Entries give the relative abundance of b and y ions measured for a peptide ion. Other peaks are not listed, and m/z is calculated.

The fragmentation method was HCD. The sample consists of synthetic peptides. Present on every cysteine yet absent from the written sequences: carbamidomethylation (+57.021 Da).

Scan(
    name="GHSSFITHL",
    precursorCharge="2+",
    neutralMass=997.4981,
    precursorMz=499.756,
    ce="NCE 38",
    ions=[(195.088, 999, "b2"), (269.161, 579, "y2"), (370.208, 230, "y3"), (282.120, 140, "b3"), (516.220, 70, "b5"), (629.304, 50, "b6"), (369.152, 40, "b4"), (804.425, 40, "y7"), (483.293, 30, "y4"), (717.393, 20, "y6"), (730.352, 20, "b7"), (132.102, 10, "y1"), (630.361, 10, "y5")]
)

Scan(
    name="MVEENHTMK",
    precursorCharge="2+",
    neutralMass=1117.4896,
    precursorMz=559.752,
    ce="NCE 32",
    ions=[(888.388, 999, "y7"), (231.116, 330, "b2"), (987.456, 270, "y8"), (494.232, 220, "y8(2+)"), (759.345, 220, "y6"), (630.303, 130, "y5"), (444.698, 100, "y7(2+)"), (147.113, 90, "y1"), (379.201, 80, "y3"), (516.260, 80, "y4"), (278.153, 50, "y2"), (360.159, 50, "b3"), (841.351, 50, "b7"), (740.303, 20, "b6"), (972.391, 10, "b8")]
)

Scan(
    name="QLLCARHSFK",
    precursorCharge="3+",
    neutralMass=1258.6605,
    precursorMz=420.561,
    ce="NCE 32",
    ions=[(453.224, 999, "y7(2+)"), (509.766, 899, "y8(2+)"), (147.113, 749, "y1"), (373.209, 250, "y6(2+)"), (294.181, 220, "y2"), (745.410, 190, "y6"), (381.213, 180, "y3"), (905.441, 160, "y7"), (557.285, 150, "b9(2+)"), (566.308, 110, "y9(2+)"), (518.272, 100, "y4"), (674.373, 40, "y5"), (242.150, 30, "b2"), (337.690, 30, "y5(2+)"), (440.235, 30, "b7(2+)"), (483.751, 30, "b8(2+)"), (355.234, 20, "b3"), (1018.525, 10, "y8")]
)

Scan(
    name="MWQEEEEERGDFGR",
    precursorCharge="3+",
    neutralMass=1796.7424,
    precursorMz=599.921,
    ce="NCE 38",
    ions=[(379.209, 999, "y3"), (740.819, 639, "y12(2+)"), (676.789, 490, "y11(2+)"), (612.268, 300, "y10(2+)"), (833.858, 290, "y13(2+)"), (175.119, 220, "y1"), (418.704, 220, "y7(2+)"), (547.747, 210, "y9(2+)"), (551.257, 200, "y5"), (318.127, 170, "b2"), (354.183, 140, "y6(2+)"), (483.225, 140, "y8(2+)"), (232.140, 60, "y2"), (494.236, 30, "y4"), (446.186, 20, "b3"), (707.358, 20, "y6"), (836.401, 10, "y7")]
)